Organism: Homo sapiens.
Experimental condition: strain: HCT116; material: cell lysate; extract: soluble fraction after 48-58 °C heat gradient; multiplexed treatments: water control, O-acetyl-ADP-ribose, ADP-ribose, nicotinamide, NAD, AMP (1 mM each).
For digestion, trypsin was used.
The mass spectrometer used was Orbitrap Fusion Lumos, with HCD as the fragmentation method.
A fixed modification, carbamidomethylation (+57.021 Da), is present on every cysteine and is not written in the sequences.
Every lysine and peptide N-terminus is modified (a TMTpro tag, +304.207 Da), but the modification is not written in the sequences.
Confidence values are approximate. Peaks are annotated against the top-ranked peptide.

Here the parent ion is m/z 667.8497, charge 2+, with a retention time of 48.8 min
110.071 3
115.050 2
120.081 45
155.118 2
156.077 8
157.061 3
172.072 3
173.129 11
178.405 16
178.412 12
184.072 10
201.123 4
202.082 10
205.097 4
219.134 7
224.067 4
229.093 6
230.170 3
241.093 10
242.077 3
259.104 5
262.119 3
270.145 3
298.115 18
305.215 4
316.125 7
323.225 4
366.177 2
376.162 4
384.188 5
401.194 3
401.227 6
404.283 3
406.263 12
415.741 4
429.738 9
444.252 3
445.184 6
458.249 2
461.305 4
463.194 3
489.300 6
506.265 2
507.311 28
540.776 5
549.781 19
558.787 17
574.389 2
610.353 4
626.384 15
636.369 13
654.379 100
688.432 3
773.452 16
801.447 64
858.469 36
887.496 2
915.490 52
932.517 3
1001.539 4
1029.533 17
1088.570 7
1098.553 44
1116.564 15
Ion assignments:
  219.134 y2
  406.263 b1
  507.311 b2
  654.379 b3
  801.447 b4
  858.469 b5
  915.490 b6
  1029.533 b7
  1116.564 b8
  201.123 y2-H2O
  489.300 b2-H2O
  636.369 b3-H2O
  1098.553 b8-H2O
  626.384 a3
  773.452 a4
  887.496 a6
  1001.539 a7
  1088.570 a8
  115.050 internal GG
  172.072 internal GN
  184.072 internal NS-H2O
  202.082 internal NS
  205.097 internal FG
  229.093 internal GGN
  241.093 internal GNS-H2O
  259.104 internal GNS
  262.119 internal FGG
  316.125 internal GGNS
  376.162 internal FGGN
  120.081 imm(F)
  305.215 tag ion
Rank 1: TTFFGGNSIS
Confidence: 99%
Modified residues: only the fixed ones
Monoisotopic mass: 1333.6839 Da
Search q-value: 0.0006
Precursor neutral mass: 1333.685 Da
Cleavage: one end was not made by the enzyme